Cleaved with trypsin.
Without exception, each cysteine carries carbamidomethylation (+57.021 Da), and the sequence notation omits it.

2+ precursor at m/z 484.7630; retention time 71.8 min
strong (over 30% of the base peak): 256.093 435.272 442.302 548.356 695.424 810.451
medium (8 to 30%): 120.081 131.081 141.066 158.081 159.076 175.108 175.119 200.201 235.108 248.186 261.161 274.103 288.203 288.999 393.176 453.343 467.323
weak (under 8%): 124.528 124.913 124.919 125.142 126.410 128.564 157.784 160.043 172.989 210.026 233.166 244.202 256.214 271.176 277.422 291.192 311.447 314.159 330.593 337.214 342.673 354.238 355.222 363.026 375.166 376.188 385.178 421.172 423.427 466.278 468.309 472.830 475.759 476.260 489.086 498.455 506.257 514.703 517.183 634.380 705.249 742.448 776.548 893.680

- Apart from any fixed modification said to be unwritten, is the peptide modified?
  No, none to report.

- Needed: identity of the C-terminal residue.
  That is arginine (R).

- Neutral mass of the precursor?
  The value is 967.511 Da, the product of (m/z − 1.00728) and 2.

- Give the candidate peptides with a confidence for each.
  GTDFIFIR
Match probability: 99%

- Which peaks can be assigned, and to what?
  120.08 imm. F
131.08 a2
141.07 b2-18
159.08 b2
175.12 y1
233.17 int. FI-28
256.09 b3-18
261.16 int. FI
271.18 y2-17
274.10 b3
288.20 y2
376.19 int. DFI
393.18 a4
421.17 b4
435.27 y3
475.76 precursor-18(2+)
548.36 y4
695.42 y5
810.45 y6

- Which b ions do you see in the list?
  b2, b3 and b4.

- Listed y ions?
  y1, y2, y3, y4, y5 and y6.

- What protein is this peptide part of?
  3-isopropylmalate dehydrogenase (leuB, Q3ZXI7), residues 127 to 134.

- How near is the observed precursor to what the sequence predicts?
  With a calculated m/z of 484.7636, the error comes to -1.3 ppm.